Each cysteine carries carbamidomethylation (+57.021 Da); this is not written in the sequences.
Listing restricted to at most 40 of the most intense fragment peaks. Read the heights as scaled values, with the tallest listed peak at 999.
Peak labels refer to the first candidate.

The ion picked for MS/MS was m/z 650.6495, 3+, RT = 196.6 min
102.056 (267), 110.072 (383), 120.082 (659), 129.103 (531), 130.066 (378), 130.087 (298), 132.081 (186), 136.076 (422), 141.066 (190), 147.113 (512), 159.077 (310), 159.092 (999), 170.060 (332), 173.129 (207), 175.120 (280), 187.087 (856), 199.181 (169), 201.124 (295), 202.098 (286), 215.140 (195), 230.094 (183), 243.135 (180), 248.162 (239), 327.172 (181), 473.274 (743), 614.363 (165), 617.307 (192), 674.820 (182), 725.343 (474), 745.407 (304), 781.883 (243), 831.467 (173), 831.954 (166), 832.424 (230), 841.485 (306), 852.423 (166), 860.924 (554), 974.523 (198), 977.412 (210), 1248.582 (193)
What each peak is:
imm. W: 159.092
y(4)+: 473.274
y(15)++: 860.924
y(1)-H2O+: 129.103
y(1)+: 147.113
y(12)++: 725.343
internal GT: 159.077
y(1)-NH3+: 130.087
a(1)+: 202.098
y(13)++: 781.883
y(2)+: 248.162
y(14)++: 832.424
y(8)+: 974.523
internal TL: 215.140
y(10)++: 617.307
internal GT-H2O: 141.066
b(1)+: 230.094
y(11)++: 674.820
y(15)-NH3++: 852.423
Assignment: [+43.0058]-WGTLTDCVVMRDPQTK
Posterior probability: 99%
Modified residues: carbamylation on the N-terminus
Molecular formula: C82H132N24O27S2
Calculated monoisotopic mass: 1948.9135 Da
Error: +6.7 ppm
Intensity explained: 52%
Bond coverage: 10 of 15
Protein match: Heterogeneous nuclear ribonucleoprotein A3 (HNRNPA3, P51991)
Position in protein: 58-73
Species: Homo sapiens
Order taken from the database: C7-V8, V9-D12, P13-Q14

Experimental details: Taxon: Homo sapiens. Conditions of this sample: material: cell line; strain: IGROV1. Proteolytic enzyme: trypsin. The technique used to fragment the peptides was HCD.